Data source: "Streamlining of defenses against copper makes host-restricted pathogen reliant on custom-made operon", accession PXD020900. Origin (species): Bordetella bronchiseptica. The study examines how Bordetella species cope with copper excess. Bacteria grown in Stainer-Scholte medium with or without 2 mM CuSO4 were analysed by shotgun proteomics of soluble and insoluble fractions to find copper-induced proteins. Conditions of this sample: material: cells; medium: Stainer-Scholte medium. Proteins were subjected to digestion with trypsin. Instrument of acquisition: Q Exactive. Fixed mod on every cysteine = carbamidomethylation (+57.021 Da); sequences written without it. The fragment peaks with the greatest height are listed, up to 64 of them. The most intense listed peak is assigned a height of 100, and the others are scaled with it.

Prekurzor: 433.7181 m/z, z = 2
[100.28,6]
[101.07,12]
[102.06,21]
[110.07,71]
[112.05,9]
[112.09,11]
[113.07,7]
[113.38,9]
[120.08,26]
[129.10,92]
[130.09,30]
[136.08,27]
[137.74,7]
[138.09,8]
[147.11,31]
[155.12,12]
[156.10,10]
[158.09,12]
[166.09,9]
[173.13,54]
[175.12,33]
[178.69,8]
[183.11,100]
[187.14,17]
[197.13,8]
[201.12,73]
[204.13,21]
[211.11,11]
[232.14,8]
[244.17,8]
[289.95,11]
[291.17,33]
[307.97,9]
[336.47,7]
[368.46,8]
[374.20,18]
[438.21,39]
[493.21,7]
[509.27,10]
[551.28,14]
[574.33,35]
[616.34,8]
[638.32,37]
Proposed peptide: EVSLM(ox)SGK [secure, 99%]
Modified residues: oxidation on M5 | Formula: C35H63N9O14S | Calculated monoisotopic mass: 865.4215 Da | Precursor mass error: +0.1 ppm | Intensity explained: 42% | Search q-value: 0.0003 | Organism: Bordetella bronchiseptica | Neutral mass: 865.422 Da | Residues whose order the peaks leave open: E1-V2
Peak annotations:
mz,ion
102.06,a1
129.10,y1-H2O
130.09,y1-NH3
147.11,y1
201.12,a2
204.13,y2
211.11,b2-H2O
291.17,y3
374.20,y4-CH4SO
438.21,y4
551.28,y5
638.32,y6